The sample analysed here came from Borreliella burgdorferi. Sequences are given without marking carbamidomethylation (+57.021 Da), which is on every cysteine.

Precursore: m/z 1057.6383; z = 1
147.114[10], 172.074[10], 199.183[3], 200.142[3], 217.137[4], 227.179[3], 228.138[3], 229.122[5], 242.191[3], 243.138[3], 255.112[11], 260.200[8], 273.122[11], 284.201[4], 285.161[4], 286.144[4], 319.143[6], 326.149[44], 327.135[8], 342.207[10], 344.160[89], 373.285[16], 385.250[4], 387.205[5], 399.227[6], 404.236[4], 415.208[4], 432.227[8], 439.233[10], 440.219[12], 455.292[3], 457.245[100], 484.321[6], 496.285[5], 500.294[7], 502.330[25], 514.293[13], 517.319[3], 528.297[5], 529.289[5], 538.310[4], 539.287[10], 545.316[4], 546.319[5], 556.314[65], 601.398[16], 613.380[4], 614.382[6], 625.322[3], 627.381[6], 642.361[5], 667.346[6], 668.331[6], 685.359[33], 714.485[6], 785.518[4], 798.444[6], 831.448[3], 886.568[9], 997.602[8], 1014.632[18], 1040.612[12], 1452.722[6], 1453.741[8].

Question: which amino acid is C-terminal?
Lysine [K].

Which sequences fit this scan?
- (ac)-EKQKEILK [99%]

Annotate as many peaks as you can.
[(147.114, "y1"), (260.200, "y2"), (373.285, "y3"), (502.330, "y4"), (556.314, "b4"), (685.359, "b5"), (798.444, "b6"), (242.191, "y2-H2O"), (484.321, "y4-H2O"), (539.287, "b4-NH3"), (667.346, "b5-H2O"), (668.331, "b5-NH3"), (1040.612, "p-NH3")]

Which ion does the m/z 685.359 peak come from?
m/z 685.359 is due to b5, that is, the first 5 residues (EKQKE), charge 1+.

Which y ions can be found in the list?
y1, y2, y3 and y4.

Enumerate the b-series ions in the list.
b4, b5 and b6.

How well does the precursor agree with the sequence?
With a calculated m/z of 1057.6252, the error comes to +12.4 ppm.